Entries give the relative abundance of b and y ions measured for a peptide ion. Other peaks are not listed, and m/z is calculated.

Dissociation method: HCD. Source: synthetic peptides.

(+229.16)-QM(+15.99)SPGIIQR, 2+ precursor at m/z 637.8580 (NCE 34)
175.119,100.00 "y1"; 358.229,66.65 "b1"; 683.420,66.65 "y6"
859.455,50.00 "b6"; 770.452,33.33 "y7"; 972.539,33.33 "b7"
746.370,16.66 "b5"; 917.487,16.66 "y8"; 1100.597,16.66 "b8"

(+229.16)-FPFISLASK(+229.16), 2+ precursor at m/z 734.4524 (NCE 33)
734.444,100.00 "b4"; 1091.666,16.19 "y8"; 377.239,14.56 "b1"
534.345,4.05 "y3"; 463.308,3.23 "y2"; 847.545,2.43 "y6"
376.276,2.27 "y1"; 647.429,2.27 "y4"; 821.476,2.10 "b5"
621.360,1.78 "b3"; 934.560,1.78 "b6"; 546.337,1.46 "y8++"
994.613,0.65 "y7"; 1005.597,0.65 "b7"

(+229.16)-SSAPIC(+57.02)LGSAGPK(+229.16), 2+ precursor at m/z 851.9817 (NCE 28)
475.271,100.00 "b3"; 530.350,52.98 "y3"; 1228.692,42.99 "y10"
473.328,39.99 "y2"; 745.441,39.99 "y6"; 404.234,28.00 "b2"
317.202,22.00 "b1"; 685.408,22.00 "b5"; 1018.555,21.00 "y8"
845.439,20.00 "b6"; 958.523,18.99 "b7"; 601.387,17.00 "y4"
858.525,17.00 "y7"; 1173.614,15.00 "b10"; 614.850,11.00 "y10++"
688.419,10.00 "y5"; 1102.576,10.00 "b9"; 1015.544,7.00 "b8"
572.324,6.00 "b4"; 1299.729,6.00 "y11"; 1386.761,6.00 "y12"
650.368,4.00 "y11++"; 1131.639,3.00 "y9"